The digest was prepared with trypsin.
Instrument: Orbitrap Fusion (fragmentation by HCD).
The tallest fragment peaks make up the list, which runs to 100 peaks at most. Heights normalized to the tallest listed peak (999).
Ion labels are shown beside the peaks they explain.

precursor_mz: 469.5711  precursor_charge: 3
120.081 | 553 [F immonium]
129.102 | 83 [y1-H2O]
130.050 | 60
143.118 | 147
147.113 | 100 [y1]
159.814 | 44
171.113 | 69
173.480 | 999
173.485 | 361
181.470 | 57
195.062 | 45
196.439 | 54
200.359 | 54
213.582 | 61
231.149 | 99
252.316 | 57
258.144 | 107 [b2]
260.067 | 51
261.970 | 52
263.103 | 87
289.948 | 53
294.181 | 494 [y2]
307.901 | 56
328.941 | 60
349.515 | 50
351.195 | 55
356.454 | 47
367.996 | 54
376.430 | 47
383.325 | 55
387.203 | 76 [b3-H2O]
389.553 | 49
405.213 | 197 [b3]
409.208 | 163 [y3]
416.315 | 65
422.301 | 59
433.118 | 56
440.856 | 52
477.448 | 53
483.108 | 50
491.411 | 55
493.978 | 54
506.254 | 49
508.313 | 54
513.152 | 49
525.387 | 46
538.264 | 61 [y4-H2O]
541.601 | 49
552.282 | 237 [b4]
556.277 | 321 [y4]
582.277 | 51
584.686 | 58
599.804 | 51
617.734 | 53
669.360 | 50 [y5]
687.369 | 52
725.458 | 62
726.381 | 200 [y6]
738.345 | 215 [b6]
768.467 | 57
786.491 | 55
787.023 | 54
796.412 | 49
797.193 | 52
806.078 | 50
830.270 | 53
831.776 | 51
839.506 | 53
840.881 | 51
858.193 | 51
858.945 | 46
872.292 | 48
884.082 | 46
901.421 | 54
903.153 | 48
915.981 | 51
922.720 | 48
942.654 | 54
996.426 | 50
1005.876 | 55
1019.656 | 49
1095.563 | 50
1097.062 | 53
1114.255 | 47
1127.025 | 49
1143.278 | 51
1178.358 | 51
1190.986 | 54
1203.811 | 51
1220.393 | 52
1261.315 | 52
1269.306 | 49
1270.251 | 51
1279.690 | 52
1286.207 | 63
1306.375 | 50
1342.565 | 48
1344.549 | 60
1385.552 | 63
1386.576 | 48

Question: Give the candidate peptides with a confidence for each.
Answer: KEFFEGLFDFK
Reliability: 99%

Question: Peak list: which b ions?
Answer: b2, b3, b4 and b6.

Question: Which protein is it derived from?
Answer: Bifunctional lysine-specific demethylase and histidyl-hydroxylase (CHLRE_07g356600v5, A0A2K3DLP9), residues 89 to 99.

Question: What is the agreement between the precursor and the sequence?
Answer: m/z calculated: 469.5712. Resulting error: -0.2 ppm.

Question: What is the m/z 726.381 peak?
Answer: m/z 726.381 corresponds to y6, i.e. the last 6 residues (GLFDFK), charge 1+.